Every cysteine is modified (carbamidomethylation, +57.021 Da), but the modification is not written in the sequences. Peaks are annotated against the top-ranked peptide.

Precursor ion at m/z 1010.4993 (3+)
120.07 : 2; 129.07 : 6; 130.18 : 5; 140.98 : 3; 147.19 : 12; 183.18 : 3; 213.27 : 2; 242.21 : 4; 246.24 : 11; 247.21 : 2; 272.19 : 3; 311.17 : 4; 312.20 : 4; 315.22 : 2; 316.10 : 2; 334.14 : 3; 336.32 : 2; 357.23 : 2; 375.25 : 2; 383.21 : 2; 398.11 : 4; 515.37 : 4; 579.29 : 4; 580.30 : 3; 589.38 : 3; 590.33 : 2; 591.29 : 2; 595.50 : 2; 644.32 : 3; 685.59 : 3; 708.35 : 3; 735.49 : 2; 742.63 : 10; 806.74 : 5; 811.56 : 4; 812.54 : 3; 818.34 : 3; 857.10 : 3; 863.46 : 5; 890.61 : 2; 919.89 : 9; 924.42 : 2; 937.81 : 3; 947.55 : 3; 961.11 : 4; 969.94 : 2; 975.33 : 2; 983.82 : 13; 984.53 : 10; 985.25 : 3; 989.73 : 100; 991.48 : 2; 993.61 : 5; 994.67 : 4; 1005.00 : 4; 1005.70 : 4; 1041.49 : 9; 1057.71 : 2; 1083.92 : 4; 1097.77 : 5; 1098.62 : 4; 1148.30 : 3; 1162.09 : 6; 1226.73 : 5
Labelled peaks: 147.19 is y_1; 246.24 is y_2; 375.25 is y_3; 579.29 is y_5; 708.35 is y_6; 183.18 is b_1; 595.50 is b_5; 811.56 is b_7; 742.63 is b_13(2+); 919.89 is b_16(2+); 983.82 is b_17(2+); 1041.49 is b_18(2+); 1097.77 is b_19(2+); 357.23 is y_3-H2O; 336.32 is b_3-NH3
Peptide call: (+26.02)-RAVIESENSAERDQLLENLQEGM(+15.99)EVK
Estimated confidence: moderate, 80%

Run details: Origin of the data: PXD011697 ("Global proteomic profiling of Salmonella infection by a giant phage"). Sample conditions: organism: Salmonella enterica serovar Typhimurium; material: cells; medium: M9CA medium with glucose. enzyme=trypsin. The instrument in this experiment was Orbitrap Fusion Lumos. Fragments were measured at unit resolution, so match them within 0.5 m/z.